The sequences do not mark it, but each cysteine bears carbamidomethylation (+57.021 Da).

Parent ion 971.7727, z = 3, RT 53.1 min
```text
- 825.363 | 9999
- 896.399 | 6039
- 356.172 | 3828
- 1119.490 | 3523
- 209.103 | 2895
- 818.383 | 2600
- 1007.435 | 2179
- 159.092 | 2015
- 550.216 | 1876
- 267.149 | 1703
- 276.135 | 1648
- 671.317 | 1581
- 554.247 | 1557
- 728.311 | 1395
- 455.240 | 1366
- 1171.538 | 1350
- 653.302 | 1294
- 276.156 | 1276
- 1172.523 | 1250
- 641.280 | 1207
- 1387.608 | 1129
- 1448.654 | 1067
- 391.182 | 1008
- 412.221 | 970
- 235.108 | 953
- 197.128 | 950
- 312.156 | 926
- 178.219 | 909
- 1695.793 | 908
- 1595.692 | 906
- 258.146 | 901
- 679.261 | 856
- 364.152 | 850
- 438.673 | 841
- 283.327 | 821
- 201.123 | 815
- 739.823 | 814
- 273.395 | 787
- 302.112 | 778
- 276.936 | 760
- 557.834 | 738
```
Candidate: AHFVSEFWDLTDFFFQAPSSYDEK (near certain, 99%)
Modified residues: none | Matched intensity: 77% | Bond coverage: 15 of 23 | Residues whose order the peaks leave open: A1-H2, S5-E6, W8-D9, L10-D12, F15-Q16, E23-K24
Annotated peaks: [(825.363, "y7"), (896.399, "y8"), (356.172, "b3"), (1119.490, "b9"), (209.103, "b2"), (818.383, "b7"), (1007.435, "y9-NH3"), (159.092, "imm(W)"), (550.216, "internal PSSYD"), (276.135, "internal FQ"), (671.317, "b6"), (554.247, "y4"), (728.311, "y6"), (455.240, "b4"), (1171.538, "y10"), (653.302, "b6-H2O"), (276.156, "y2"), (641.280, "y5"), (1448.654, "b12"), (391.182, "y3"), (258.146, "y2-H2O"), (679.261, "internal PSSYDE"), (364.152, "internal SEF"), (302.112, "internal WD")]

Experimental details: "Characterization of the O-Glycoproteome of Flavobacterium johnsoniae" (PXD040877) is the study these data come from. The analysed material came from Flavobacterium johnsoniae UW101. Sample details: strain: UW101; extract: SDS-PAGE gel bands, trypsin digest. The sample was digested using trypsin. Analysis was carried out on Orbitrap Fusion Lumos.